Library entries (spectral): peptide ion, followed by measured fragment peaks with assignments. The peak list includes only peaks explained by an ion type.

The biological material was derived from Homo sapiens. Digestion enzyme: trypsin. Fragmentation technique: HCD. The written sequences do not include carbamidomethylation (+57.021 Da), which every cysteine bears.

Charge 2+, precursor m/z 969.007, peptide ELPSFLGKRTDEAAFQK
productMz:147.113 i:28 label:y1, productMz:157.097 i:12 label:internal PS-CO, productMz:185.092 i:20 label:internal PS, productMz:215.139 i:75 label:a2, productMz:243.133 i:22 label:b2,
productMz:257.161 i:32 label:y2-H2O, productMz:258.144 i:58 label:y2-NH3, productMz:275.171 i:32 label:y2, productMz:276.134 i:16 label:internal FQ, productMz:314.149 i:18 label:internal PSF-H2O,
productMz:332.160 i:19 label:internal PSF, productMz:422.240 i:33 label:y3, productMz:493.273 i:15 label:y4, productMz:564.311 i:14 label:y5, productMz:693.361 i:12 label:y6,
productMz:839.435 i:24 label:y15-NH3 2+, productMz:847.945 i:85 label:y15 2+, productMz:848.445 i:100 label:y15 2+ isotope, productMz:960.001 i:23 label:precursor-H2O 2+, productMz:960.503 i:39 label:precursor-NH3 2+,
productMz:1244.652 i:16 label:b11, productMz:1250.649 i:19 label:y11, productMz:1363.733 i:15 label:y12, productMz:1487.791 i:12 label:a14, productMz:1515.783 i:19 label:b14,
productMz:1634.856 i:19 label:a15, productMz:1662.840 i:17 label:b15, productMz:1694.887 i:23 label:y15
ID confidence: high

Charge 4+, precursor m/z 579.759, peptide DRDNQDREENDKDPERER
productMz:175.119 i:4 label:y1, productMz:230.634 i:3 label:y3 2+, productMz:255.109 i:1 label:b2-NH3, productMz:335.168 i:3 label:y5-NH3 2+, productMz:343.682 i:100 label:y5 2+,
productMz:387.161 i:3 label:b3, productMz:401.195 i:1 label:y6 2+, productMz:465.243 i:14 label:y7 2+, productMz:515.222 i:1 label:b8 2+, productMz:524.916 i:2 label:y12 3+,
productMz:525.251 i:2 label:y12 3+ isotope, productMz:544.226 i:2 label:b13 3+, productMz:551.003 i:5 label:y17 4+, productMz:551.253 i:5 label:y17 4+ isotope, productMz:575.257 i:1 label:precursor-H2O 4+,
productMz:575.504 i:7 label:precursor-NH3 4+, productMz:575.754 i:6 label:precursor-NH3 4+ isotope, productMz:636.763 i:2 label:b10 2+, productMz:643.959 i:3 label:y15 3+, productMz:669.329 i:1 label:y5-NH3,
productMz:682.299 i:1 label:y16 3+, productMz:685.764 i:1 label:b11-NH3 2+, productMz:686.357 i:1 label:y5, productMz:694.275 i:16 label:b11 2+, productMz:714.641 i:1 label:b17 3+,
productMz:744.289 i:3 label:b6, productMz:758.323 i:5 label:b12 2+, productMz:806.831 i:4 label:b13-H2O 2+, productMz:807.326 i:5 label:b13-NH3 2+, productMz:815.836 i:32 label:b13 2+
ID confidence: high